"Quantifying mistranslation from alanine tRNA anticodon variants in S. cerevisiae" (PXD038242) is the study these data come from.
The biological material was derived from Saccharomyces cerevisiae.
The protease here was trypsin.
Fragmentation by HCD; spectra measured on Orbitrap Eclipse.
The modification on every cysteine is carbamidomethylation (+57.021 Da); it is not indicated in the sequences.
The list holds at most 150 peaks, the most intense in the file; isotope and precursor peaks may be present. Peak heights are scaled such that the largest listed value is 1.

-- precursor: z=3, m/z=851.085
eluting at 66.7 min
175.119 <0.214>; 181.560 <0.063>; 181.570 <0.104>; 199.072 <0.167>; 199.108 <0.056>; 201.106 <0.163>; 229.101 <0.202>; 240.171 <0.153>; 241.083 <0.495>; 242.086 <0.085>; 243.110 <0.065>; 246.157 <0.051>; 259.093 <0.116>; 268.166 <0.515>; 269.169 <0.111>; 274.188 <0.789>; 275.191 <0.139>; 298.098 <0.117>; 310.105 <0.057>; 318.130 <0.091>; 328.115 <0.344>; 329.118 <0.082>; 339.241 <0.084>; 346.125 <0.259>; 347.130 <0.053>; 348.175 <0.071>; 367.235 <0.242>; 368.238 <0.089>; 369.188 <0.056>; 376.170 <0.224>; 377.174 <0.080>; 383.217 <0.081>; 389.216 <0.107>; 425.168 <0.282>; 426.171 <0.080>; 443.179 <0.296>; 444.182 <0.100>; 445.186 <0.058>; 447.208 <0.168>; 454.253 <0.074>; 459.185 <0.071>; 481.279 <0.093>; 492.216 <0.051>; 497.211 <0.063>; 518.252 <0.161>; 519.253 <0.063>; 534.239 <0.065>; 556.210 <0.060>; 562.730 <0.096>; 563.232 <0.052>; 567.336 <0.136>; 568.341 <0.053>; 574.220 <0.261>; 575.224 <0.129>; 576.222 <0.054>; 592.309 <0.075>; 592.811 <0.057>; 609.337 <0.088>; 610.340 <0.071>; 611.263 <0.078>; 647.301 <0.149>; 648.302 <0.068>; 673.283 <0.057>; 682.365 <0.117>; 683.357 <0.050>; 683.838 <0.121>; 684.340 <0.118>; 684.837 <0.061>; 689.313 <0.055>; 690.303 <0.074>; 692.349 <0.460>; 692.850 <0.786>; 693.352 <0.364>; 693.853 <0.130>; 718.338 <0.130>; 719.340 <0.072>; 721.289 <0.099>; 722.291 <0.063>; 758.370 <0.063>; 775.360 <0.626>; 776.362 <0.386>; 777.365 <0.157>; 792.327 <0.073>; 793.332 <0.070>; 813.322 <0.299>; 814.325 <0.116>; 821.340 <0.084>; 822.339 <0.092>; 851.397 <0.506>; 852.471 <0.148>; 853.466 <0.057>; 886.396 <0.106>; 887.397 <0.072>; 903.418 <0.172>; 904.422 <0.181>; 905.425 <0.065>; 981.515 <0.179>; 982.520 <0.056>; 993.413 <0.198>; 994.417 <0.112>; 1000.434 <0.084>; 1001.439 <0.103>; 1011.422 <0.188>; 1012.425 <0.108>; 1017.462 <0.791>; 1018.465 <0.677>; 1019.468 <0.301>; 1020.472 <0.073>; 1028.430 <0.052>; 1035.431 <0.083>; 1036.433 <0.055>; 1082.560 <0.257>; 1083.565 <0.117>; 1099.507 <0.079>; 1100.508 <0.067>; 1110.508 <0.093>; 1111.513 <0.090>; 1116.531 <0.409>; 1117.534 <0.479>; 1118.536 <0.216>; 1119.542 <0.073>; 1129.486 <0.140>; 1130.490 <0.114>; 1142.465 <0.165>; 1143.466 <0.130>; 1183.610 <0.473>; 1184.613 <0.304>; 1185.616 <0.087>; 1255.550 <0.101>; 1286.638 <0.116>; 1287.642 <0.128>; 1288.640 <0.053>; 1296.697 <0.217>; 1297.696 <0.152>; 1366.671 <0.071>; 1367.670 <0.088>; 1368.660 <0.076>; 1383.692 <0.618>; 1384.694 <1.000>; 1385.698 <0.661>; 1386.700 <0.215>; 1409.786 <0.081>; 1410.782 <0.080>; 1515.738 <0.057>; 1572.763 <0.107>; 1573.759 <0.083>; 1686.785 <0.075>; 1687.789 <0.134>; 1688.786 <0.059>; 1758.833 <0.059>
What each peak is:
y1: 175.12
y2: 246.16
y3: 383.22
y4: 454.25
y5: 567.34
y6: 682.37
y8: 981.52
y9: 1082.56
y10: 1183.61
y10^2: 592.31
y11: 1296.70
y12: 1409.79
b2: 298.10
b5: 611.26
b7: 813.32
b9: 1011.42
b10: 1142.47
b11: 1255.55
b9-18: 993.41
b9-18^2: 497.21
b10-18^2: 562.73
b10-18^2 iso1: 563.23
y5 iso1: 568.34
y10^2 iso1: 592.81
b7 iso1: 814.33
y8 iso1: 982.52
b9-18 iso1: 994.42
b9 iso1: 1012.43
y9 iso1: 1083.57
b10 iso1: 1143.47
y10 iso1: 1184.61
y10 iso2: 1185.62
y11 iso1: 1297.70
y12 iso1: 1410.78
Best candidate: HCAEISDPTMLLTTEK[Acetyl]DLAHAR [99%]
Molecular formula: C107H175N31O37S2; Calculated monoisotopic mass: 2550.2207 Da; Share of listed intensity explained: 19%; Backbone bonds with an ion: 15 of 21; Neutral mass: 2550.233 Da; Order not fixed by the main ion series: H1-C2, A3-I5, S6-D7, P8-T9, E15-K16